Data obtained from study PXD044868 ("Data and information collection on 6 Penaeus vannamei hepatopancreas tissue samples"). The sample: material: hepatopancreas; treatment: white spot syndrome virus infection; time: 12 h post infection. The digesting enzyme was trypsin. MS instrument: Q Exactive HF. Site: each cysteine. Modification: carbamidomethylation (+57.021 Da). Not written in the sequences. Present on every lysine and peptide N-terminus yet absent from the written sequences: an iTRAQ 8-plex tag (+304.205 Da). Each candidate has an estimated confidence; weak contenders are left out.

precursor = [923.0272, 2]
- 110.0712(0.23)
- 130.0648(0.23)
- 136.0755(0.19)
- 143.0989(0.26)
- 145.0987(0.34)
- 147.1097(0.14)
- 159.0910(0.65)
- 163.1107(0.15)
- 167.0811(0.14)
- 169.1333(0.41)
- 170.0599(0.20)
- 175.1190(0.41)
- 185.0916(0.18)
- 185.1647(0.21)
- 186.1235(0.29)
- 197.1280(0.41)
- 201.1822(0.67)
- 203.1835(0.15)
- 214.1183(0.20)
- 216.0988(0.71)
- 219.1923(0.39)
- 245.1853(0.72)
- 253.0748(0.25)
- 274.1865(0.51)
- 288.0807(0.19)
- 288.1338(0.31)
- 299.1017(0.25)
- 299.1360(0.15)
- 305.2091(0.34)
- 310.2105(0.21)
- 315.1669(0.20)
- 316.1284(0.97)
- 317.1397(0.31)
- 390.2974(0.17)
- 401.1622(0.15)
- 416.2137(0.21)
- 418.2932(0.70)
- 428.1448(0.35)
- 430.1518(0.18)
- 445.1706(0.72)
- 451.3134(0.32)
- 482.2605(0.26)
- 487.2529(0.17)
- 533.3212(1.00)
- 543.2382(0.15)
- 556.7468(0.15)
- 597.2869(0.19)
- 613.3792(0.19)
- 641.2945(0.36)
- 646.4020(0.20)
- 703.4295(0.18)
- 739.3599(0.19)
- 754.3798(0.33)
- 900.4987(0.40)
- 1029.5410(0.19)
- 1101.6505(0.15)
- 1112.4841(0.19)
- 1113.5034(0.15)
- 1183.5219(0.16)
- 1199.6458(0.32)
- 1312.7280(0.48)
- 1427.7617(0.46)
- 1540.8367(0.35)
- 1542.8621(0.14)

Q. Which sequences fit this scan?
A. IDLGLEGVMPLEVR - 0.99

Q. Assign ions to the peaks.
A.
175.1190  y1
274.1865  y2
900.4987  y8
1029.5410  y9
1199.6458  y11
1312.7280  y12
1427.7617  y13
418.2932  b1
533.3212  b2
646.4020  b3
703.4295  b4
1101.6505  b8
390.2974  a1

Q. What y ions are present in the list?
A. y1, y2, y8, y9, y11, y12 and y13.

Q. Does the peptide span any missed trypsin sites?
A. Count: 0.